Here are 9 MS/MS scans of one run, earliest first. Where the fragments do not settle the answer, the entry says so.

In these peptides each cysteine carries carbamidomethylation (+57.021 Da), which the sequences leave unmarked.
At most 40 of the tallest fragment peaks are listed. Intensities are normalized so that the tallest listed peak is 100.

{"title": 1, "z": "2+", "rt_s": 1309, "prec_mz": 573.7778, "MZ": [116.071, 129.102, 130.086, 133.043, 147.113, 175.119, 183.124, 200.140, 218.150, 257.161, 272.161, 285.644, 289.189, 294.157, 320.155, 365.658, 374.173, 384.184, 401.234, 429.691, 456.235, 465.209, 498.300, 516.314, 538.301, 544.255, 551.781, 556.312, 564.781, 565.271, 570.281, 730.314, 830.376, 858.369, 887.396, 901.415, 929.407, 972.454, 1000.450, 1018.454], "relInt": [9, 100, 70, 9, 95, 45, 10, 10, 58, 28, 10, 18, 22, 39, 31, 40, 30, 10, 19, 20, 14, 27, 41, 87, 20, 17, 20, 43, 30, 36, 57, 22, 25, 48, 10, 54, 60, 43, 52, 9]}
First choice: [Delta:H(2)C(2)]-RAMANCQAAK
Certainty: moderate, 80%
Not ruled out: something else, very low, 20%
Identified fragments: y1-H2O (129.102), y1 (147.113), y1-NH3 (130.086), b8 (929.407), y2 (218.150), b5 (570.281), a8 (901.415), b9 (1000.450), b7 (858.369), a9 (972.454), b6²⁺ (365.658), parent-NH3²⁺ (565.271), parent-H2O²⁺ (564.781), b8²⁺ (465.209), a7 (830.376), b6 (730.314), y3 (289.189), b7²⁺ (429.691), b5²⁺ (285.644), b4 (456.235), y2-H2O (200.140), b1 (183.124), y3-NH3 (272.161), imm C(cam) (133.043)

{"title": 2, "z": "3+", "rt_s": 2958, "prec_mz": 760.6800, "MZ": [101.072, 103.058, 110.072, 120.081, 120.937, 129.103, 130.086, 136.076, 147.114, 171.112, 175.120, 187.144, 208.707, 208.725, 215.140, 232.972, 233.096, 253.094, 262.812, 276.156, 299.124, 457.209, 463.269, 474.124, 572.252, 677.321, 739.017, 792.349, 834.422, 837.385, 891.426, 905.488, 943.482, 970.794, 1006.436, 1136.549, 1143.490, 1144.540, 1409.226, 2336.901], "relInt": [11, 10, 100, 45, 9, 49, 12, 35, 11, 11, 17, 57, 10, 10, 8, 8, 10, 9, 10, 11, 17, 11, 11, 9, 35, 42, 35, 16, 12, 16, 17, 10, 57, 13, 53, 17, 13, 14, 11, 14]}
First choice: GREM[Oxidation]FEVTGLHDVDQGWMR via the M+1 peak
Certainty: high, 90%
From protein: Chitinase domain-containing protein 1 (CHID1, Q9BWS9)
Identified fragments: imm H (110.072), y8 (1006.436), imm F (120.081), y5 (677.321), parent-CH4SO³⁺ (739.017), y9²⁺ (572.252), b10 (1136.549), y7 (891.426), y1 (175.120), y6 (792.349), y9 (1143.490), internal-GL (171.112), imm Q (101.072), internal-HD (253.094)

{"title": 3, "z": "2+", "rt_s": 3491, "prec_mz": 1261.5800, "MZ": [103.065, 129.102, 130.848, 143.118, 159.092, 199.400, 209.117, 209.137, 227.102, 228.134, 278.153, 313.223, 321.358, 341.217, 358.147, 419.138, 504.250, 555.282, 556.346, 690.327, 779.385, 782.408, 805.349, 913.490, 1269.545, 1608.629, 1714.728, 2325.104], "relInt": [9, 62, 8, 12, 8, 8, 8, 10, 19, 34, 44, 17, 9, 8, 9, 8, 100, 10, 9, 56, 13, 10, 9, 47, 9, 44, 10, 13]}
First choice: GLGLKSDELPNQMSMDDWPEMK via the M+1 peak
Certainty: high, 90%
From protein: Alpha-methylacyl-CoA racemase (AMACR, Q9UHK6)
Identified fragments: y4 (504.250), y1-H2O (129.102), y5 (690.327), b9 (913.490), y13 (1608.629), y2 (278.153), b3 (228.134), internal-PE (227.102), a4 (313.223), a2 (143.118), b8-H2O (782.408), y6 (805.349), b6 (556.346), imm W (159.092), b4 (341.217)

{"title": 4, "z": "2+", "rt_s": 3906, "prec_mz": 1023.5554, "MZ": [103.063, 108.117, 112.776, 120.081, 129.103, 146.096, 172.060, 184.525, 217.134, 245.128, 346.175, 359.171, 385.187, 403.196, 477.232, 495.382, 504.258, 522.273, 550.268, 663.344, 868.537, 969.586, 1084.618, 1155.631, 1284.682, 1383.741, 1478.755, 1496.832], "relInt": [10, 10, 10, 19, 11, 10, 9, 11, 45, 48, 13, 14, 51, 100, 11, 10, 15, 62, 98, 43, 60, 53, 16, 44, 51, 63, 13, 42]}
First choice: [Delta:H(2)C(2)]-AFTGFIVEADTPGIQIGRK
Certainty: high, 90%
From protein: Medium-chain specific acyl-CoA dehydrogenase, mitochondrial (ACADM, P11310)
Identified fragments: b4 (403.196), b5 (550.268), y13 (1383.741), a5 (522.273), y8 (868.537), y9 (969.586), b4-H2O (385.187), y12 (1284.682), b2 (245.128), a2 (217.134), y11 (1155.631), b6 (663.344), y14 (1496.832), imm F (120.081), y10 (1084.618), b3 (346.175), y1-H2O (129.103)

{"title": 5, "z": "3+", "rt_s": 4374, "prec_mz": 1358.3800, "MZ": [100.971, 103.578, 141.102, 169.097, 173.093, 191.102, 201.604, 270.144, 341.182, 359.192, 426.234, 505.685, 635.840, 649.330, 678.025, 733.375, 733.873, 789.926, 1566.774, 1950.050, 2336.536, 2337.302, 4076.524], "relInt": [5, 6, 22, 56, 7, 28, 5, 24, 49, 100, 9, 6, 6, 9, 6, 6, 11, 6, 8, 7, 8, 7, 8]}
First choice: SGLPAPWISLRGDDTGVLLPTPGEAQDADLKDVNVIPATA via the M+3 peak
Certainty: low, 50%
Not ruled out: SGLPAPWISLRGDDTGVLLPTPGEAQDADLKDVN[Deamidated]VIPATA via the M+2 peak, very low, 5%; something else, low, 45%
Either deamidation, or the instrument picked a heavier isotope.
Identified fragments, assuming the first: y4 (359.192), internal-PA (169.097), y4-H2O (341.182), y2 (191.102), internal-PAT (270.144), internal-PA-CO (141.102), b14²⁺ isotope (733.873), b5 (426.234), b15 (1566.774), y2-H2O (173.093), b14²⁺ (733.375)

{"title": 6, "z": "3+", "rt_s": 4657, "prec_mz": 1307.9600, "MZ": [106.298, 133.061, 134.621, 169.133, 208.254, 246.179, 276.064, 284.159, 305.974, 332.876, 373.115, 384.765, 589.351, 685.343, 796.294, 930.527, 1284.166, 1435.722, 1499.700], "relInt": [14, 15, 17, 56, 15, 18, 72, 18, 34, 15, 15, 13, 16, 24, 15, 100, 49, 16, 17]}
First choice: DCPVSSYNEWDPLEEVIVGRAENACVPPFTIEVK via the M+2 peak
Certainty: low, 50%
Not ruled out: DCPVSSYN[Deamidated]EWDPLEEVIVGRAENACVPPFTIEVK via the M+1 peak, very low, 5%; something else, low, 45%
Either deamidation, or the instrument picked a heavier isotope.
Identified fragments, assuming the first: y8 (930.527), b2 (276.064), y23²⁺ (1284.166), y2 (246.179), internal-PVS (284.159), y5 (589.351), b3 (373.115)

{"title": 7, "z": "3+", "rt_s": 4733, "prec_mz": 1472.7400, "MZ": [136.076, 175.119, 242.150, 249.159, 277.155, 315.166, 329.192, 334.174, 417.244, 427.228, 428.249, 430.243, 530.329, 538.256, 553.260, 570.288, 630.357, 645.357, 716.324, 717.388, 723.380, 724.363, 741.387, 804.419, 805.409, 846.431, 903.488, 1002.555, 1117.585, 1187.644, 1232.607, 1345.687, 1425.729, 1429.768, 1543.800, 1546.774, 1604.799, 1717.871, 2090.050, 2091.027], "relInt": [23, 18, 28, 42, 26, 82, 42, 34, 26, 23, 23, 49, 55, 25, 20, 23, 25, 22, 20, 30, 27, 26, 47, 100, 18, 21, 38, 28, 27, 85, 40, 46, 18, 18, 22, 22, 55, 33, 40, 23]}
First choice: SITPLESEIIIDDGQFGIHN[Deamidated]GVETLDSGWLTCQTEIRLR via the M+2 peak
Certainty: very low, 15%
Not ruled out: SITPLESEIIIDDGQFGIHNGVETLDSGWLTCQTEIRLR via the M+3 peak, very low, 10%; something else, moderate, 75%
Either deamidation, or the instrument picked a heavier isotope.
Identified fragments, assuming the first: y19²⁺ (1117.585), y10²⁺ (645.357), y1 (175.119)

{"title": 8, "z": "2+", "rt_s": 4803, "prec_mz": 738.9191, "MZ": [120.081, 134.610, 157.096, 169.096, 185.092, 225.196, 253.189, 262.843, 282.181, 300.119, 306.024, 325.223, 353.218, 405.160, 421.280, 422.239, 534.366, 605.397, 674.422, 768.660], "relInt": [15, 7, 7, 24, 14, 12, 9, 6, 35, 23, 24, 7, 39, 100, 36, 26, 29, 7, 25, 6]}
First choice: [Delta:H(2)C(2)]-LLPALASVPALPSDS
Certainty: low, 40%
Not ruled out: something else, low, 60%
Identified fragments: y4 (405.160), internal-PALA (353.218), b4 (421.280), internal-LPA (282.181), b5 (534.366), b7-H2O (674.422), internal-PA (169.096), internal-PSD (300.119), internal-PS (185.092), a2 (225.196), b2 (253.189), b6 (605.397), internal-PS-CO (157.096)

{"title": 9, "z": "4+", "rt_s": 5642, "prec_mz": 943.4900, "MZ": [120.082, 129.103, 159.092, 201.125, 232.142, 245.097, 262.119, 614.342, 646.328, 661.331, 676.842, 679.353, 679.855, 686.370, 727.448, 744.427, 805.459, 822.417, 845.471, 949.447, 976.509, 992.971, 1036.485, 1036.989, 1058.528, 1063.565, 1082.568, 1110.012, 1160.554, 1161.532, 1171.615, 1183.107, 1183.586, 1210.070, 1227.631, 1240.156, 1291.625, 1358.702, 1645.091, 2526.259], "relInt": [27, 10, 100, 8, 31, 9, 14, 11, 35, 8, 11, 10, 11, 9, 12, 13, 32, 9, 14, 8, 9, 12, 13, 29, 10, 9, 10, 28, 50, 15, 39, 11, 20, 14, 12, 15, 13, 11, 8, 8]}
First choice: LGSDIKLEDSLWVSLTDQHVQLPM[Oxidation]AMTAENLAVK via the M+2 peak
Certainty: high, 85%
Not ruled out: something else, very low, 15%
From protein: 3-ketoacyl-CoA thiolase, mitochondrial (ACAA2, P42765)
Identified fragments: imm W (159.092), b11 (1171.615), y12²⁺ (646.328), y8 (845.471), y12 (1291.625), y7 (744.427), y12-CH4SO (1227.631), b7 (727.448), b21²⁺ (1183.107), b6 (614.342), b12²⁺ isotope (679.855), b10 (1058.528), b12²⁺ (679.353), y1-H2O (129.103), y9 (976.509)

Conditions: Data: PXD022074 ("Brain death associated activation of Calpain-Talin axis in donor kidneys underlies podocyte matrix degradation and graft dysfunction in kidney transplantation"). In terms of species, the sample is from Homo sapiens. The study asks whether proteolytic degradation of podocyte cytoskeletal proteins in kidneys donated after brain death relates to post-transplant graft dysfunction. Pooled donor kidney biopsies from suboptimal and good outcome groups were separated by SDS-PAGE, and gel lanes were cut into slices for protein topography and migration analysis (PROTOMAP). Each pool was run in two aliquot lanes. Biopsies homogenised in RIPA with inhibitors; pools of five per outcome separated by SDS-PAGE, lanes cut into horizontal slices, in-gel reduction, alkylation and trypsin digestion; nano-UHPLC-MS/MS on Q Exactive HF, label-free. Recorded for this sample: run type: fraction series; material: kidney cortex biopsy, pooled; fraction: gel slice 15. The peptides come from proteins digested with trypsin. The spectra were recorded on Q Exactive HF.